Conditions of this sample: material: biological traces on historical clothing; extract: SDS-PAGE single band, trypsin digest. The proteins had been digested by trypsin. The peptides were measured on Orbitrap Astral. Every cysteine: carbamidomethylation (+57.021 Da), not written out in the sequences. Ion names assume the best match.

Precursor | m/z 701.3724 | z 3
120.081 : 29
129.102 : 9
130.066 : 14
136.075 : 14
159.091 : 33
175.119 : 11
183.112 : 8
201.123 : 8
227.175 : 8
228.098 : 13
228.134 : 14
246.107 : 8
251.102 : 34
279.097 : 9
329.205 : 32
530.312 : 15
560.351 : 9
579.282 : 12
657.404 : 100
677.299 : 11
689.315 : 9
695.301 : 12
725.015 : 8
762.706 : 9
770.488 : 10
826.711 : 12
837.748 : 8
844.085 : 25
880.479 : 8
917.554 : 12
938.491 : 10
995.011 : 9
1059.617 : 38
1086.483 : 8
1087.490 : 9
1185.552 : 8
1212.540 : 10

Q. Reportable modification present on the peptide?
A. No modifications to list.

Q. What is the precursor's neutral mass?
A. A neutral mass of 2101.095 Da follows from (m/z − 1.00728) × 3.

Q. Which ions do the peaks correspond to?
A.
175.119: y1 +R
560.351: y5
657.404: y6 +P
329.205: y6++
770.488: y7 +L
917.554: y8 +F
880.479: y15++
995.011: y17++ +ND
228.134: b2 +IN
1086.483: b9
1185.552: b10 +V
183.112: int(TV-H2O)
201.123: int(TV)
120.081: immonium F
159.091: immonium W
1087.490: b9 M+1

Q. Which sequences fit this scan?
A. INDAEWNKDVFLPTVGKR [0.99]